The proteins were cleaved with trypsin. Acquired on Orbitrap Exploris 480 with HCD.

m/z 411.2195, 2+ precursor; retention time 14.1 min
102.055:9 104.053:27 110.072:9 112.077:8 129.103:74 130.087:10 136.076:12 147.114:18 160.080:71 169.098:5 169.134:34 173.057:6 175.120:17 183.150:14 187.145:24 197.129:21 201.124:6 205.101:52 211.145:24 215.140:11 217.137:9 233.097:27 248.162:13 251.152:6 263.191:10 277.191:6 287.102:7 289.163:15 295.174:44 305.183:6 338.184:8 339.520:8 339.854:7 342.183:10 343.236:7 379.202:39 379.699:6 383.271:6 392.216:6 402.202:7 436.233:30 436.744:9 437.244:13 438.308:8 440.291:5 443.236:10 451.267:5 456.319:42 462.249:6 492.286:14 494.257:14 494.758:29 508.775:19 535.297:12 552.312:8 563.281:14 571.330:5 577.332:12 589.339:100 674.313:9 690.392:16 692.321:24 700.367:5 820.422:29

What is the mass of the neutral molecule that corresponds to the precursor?
With 1.00728 as the proton mass, (m/z − 1.00728) × 2 = 820.424 Da.

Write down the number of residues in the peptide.
It has 7 residues.

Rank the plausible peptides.
MTPIMTK
Confidence: 0.99
Runners-up: none

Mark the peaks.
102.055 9 ?
104.053 27 imm(M)
110.072 9 ?
112.077 8 ?
129.103 74 y1-H2O
130.087 10 y1-NH3
136.076 12 ?
147.114 18 y1
160.080 71 ?
169.098 5 ?
169.134 34 ?
173.057 6 ?
175.120 17 ?
183.150 14 ?
187.145 24 ?
197.129 21 ?
201.124 6 ?
205.101 52 a2
211.145 24 ?
215.140 11 ?
217.137 9 ?
233.097 27 b2
248.162 13 y2
251.152 6 ?
263.191 10 ?
277.191 6 ?
287.102 7 ?
289.163 15 ?
295.174 44 y5++
305.183 6 ?
338.184 8 ?
339.520 8 ?
339.854 7 ?
342.183 10 internal PIM
343.236 7 ?
379.202 39 y3
379.699 6 ?
383.271 6 ?
392.216 6 ?
402.202 7 ?
436.233 30 ?
436.744 9 ?
437.244 13 ?
438.308 8 ?
440.291 5 ?
443.236 10 b4
451.267 5 ?
456.319 42 ?
462.249 6 ?
492.286 14 y4
494.257 14 ?
494.758 29 ?
508.775 19 ?
535.297 12 ?
552.312 8 ?
563.281 14 ?
571.330 5 y5-H2O
577.332 12 ?
589.339 100 y5
674.313 9 ?
690.392 16 y6
692.321 24 ?
700.367 5 ?
820.422 29 ?
Probable co-eluting peptide: TIKLPAPVKEGNSSAK (4+, m/z 410.74): 215.140: b2, 305.183: y3, 343.236: b3, 392.216: y4, 456.319: b4, 563.281: y6, 692.321: y7, 820.422: y8